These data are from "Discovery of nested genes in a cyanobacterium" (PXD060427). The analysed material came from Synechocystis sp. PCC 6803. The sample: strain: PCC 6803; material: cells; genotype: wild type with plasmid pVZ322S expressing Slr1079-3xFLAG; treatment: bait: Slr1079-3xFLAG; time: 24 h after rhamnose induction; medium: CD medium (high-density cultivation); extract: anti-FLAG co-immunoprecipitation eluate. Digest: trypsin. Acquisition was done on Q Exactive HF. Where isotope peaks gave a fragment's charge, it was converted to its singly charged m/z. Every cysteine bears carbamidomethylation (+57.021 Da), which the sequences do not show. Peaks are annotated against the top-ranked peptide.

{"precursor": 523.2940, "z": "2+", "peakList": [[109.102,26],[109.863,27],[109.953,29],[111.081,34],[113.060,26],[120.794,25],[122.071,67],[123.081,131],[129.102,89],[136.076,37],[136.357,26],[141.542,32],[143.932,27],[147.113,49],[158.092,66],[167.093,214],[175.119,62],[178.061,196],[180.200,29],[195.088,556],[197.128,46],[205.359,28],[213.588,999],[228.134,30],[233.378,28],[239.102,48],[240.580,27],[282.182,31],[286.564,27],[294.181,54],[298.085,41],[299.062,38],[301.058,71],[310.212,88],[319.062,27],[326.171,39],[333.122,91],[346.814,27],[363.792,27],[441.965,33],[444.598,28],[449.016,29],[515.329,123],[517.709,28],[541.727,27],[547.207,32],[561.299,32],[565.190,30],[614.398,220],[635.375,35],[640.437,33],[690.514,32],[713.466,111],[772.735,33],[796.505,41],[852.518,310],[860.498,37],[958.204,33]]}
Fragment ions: 175.119 y1 | 515.329 y5 | 614.398 y6 | 713.466 y7 | 860.498 y8 | 333.122 b3 | 796.505 y8-CH4SO | 158.092 a2
Interpretation: NAM[Oxidation]VVGIVAR
Estimated confidence: 0.90
Molecular formula: C44H80N14O13S
Backbone bonds with an ion: 5 of 9
From protein: Glycogen synthase 1 (glgA1, P74521)
Position in protein: 271-280
Neutral mass: 1044.573 Da